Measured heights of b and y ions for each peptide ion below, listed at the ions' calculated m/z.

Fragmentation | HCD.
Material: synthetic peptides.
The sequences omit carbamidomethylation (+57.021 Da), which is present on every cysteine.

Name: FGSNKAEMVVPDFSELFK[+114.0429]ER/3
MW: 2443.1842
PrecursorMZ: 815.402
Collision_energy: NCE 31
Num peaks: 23
175.119 18 y1
205.097 3 b2
304.162 12 y2
433.197 12 b8++
482.731 11 b9++
534.267 8 b5
546.299 25 y3
585.301 4 y8++
605.304 10 b6
691.341 100 y10++
693.368 58 y4
734.347 15 b7
740.875 10 y11++
806.452 39 y5
865.387 57 b8
935.495 28 y6
964.456 91 b9
1022.527 43 y7
1063.524 71 b10
1169.595 30 y8
1275.604 4 b12
1284.622 16 y9
1381.675 83 y10

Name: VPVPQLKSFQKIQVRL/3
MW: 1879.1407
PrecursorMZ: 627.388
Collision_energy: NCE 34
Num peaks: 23
132.102 8 y1
197.128 57 b2
288.203 8 y2
296.197 7 b3
378.758 2 y6++
387.271 4 y3
515.330 15 y4
516.322 3 y8++
559.838 3 y9++
623.885 9 y10++
626.874 4 b11++
628.414 16 y5
680.427 13 y11++
744.456 7 y12++
756.509 10 y6
792.983 100 y13++
842.517 10 y14++
884.568 7 y7
891.043 5 y15++
1031.636 7 y8
1118.668 19 y9
1246.763 9 y10
1359.847 6 y11

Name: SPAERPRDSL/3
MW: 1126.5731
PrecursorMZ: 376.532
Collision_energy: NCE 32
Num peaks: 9
132.102 3 y1
185.092 2 b2
219.134 2 y2
372.212 9 y6++
436.733 9 y7++
455.230 3 b8++
472.251 100 y8++
520.778 37 y9++
587.315 13 y5